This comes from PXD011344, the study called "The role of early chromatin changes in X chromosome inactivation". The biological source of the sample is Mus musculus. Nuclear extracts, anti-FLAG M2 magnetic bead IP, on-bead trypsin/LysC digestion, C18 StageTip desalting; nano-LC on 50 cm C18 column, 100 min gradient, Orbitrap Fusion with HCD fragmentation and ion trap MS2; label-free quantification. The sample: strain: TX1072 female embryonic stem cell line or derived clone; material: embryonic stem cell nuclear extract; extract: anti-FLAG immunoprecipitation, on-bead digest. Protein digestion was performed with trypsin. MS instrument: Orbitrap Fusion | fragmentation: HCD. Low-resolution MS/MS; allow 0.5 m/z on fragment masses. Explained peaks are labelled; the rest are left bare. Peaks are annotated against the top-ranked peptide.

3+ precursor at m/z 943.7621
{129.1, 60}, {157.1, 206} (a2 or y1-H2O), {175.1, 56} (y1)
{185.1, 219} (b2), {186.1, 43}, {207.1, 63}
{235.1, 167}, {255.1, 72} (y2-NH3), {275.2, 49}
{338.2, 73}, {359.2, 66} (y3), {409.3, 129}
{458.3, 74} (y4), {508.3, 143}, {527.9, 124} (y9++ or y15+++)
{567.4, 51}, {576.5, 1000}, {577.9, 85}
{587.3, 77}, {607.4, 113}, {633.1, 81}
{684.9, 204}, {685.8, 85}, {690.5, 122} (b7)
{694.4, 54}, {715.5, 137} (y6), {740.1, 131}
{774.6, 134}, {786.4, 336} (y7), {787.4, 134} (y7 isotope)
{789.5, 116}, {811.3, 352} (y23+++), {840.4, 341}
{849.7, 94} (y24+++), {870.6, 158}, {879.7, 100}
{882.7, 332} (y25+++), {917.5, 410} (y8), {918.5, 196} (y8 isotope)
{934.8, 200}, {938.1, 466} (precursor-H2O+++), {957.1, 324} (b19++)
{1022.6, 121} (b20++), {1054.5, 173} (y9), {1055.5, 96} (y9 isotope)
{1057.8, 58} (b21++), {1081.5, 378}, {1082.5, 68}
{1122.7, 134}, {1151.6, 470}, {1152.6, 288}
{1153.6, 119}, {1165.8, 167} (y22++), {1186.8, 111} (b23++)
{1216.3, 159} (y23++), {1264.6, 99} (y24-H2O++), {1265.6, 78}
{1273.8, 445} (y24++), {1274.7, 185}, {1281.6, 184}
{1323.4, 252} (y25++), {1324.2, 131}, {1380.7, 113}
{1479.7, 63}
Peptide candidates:
  ALVDTSCSSNRDCGAS[Dehydrated]LP[Oxidation]HMAQEVSPR | 0.30